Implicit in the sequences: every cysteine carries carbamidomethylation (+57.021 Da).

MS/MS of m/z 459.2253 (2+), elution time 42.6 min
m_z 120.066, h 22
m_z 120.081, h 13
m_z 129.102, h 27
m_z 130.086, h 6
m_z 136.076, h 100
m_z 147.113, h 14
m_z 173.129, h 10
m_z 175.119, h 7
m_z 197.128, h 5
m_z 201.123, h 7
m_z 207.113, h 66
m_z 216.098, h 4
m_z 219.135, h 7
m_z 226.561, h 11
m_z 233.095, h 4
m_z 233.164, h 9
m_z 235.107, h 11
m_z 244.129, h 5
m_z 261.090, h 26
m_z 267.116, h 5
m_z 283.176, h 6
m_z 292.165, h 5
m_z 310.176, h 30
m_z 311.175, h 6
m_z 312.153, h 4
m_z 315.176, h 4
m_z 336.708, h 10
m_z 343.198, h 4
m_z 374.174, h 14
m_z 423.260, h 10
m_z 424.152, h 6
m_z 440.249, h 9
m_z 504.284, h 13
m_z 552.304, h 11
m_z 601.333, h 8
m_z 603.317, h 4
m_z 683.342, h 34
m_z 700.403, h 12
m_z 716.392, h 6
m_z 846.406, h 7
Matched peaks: 129.102 -> y1-18, 130.086 -> y1-17, 136.076 -> imm Y, 147.113 -> y1, 207.113 -> a2, 233.095 -> int(ME-28), 235.107 -> b2, 261.090 -> int(ME), 292.165 -> y2-18, 310.176 -> y2, 374.174 -> int(MEI), 423.260 -> y3, 424.152 -> int(YME), 552.304 -> y4, 683.342 -> y5, 846.406 -> y6
Top candidate: AYMEIYK [secure, 99%]
Modified residues: none
Formula: C43H64N8O12S
Monoisotopic mass: 916.4364 Da
Precursor error: -0.4 ppm
Share of listed intensity explained: 66%
Protein match: DNA-directed RNA polymerase subunit beta (rpoB, H9UF09)
Neutral mass: 916.436 Da

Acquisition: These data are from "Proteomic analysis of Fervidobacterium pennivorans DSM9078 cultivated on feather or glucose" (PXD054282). Organism(s): Fervidobacterium pennivorans DSM 9078. Experimental condition: strain: DSM 9078; genome: CP003260. The digestion used trypsin. Tandem mass spectra were obtained on Orbitrap Exploris 480.